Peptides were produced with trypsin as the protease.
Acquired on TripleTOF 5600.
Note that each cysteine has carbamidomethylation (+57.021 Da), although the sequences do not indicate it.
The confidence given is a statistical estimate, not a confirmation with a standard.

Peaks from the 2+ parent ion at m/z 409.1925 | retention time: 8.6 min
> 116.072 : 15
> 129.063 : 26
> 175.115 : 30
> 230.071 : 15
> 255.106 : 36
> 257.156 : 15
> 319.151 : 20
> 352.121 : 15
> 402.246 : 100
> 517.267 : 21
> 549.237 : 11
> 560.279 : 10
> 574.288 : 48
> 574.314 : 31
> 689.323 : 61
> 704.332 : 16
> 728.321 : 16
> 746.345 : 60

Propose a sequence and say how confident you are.
* AGDGDGAVR: 99%

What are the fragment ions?
402.25 y(4)
689.32 y(7)
746.35 y(8)
574.29 y(6)
175.12 y(1)
129.06 b(2)
517.27 y(5)
728.32 y(8)-H2O
230.07 internal GDG
257.16 y(2)-NH3

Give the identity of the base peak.
It is y(4) at m/z 402.246: the last 4 residues (GAVR), charge 1+.

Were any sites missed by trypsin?
No, none.

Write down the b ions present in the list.
b2.